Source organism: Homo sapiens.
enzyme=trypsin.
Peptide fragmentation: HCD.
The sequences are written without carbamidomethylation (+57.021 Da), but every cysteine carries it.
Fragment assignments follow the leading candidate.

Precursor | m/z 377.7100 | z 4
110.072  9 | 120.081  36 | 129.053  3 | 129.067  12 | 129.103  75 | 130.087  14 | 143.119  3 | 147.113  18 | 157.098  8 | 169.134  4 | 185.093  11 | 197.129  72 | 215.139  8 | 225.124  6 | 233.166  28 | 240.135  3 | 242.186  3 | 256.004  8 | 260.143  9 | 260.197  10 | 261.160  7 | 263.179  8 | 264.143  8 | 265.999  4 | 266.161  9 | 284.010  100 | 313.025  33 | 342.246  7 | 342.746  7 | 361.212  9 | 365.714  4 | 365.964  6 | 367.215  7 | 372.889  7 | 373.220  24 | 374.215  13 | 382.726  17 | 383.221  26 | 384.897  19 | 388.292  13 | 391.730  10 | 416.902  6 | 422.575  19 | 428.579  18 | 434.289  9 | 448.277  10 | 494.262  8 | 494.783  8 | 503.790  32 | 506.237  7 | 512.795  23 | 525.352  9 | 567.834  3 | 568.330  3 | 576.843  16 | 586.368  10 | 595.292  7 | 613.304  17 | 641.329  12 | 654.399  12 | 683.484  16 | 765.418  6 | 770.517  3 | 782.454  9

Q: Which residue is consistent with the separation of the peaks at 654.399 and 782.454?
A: Delta = 128.055; match: glutamine (Q) (residue mass 128.059).

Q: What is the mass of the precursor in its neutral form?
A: Subtract 1.00728 from the m/z and multiply the result by 4: 1506.811 Da.

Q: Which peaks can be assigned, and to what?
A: 110.072 -> imm(H); 129.103 -> y1-H2O; 130.087 -> y1-NH3; 147.113 -> y1; 197.129 -> a2; 225.124 -> b2; 242.186 -> y2-H2O; 260.143 -> internal MK; 260.197 -> y2; 263.179 -> y4^2; 266.161 -> internal HK; 382.726 -> y6-H2O^2; 383.221 -> y6-NH3^2; 384.897 -> y9^3; 388.292 -> y3; 391.730 -> y6^2; 428.579 -> y10^3; 448.277 -> y7^2; 503.790 -> y8-H2O^2; 512.795 -> y8^2; 525.352 -> y4; 567.834 -> y9-H2O^2; 568.330 -> y9-NH3^2; 576.843 -> y9^2; 595.292 -> b5-H2O; 613.304 -> b5; 654.399 -> y5; 782.454 -> y6

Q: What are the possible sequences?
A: (-17.03)-QIMKEIQEHKIK [highly likely, 90%]

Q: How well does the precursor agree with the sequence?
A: -7.9 ppm, based on a calculated m/z of 377.7130.

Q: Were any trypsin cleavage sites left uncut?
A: Yes: after K4 and K10 (2 in all).

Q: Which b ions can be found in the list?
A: b2 and b5.

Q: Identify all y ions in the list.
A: y1, y2, y3, y4, y5, y6, y7, y8, y9 and y10.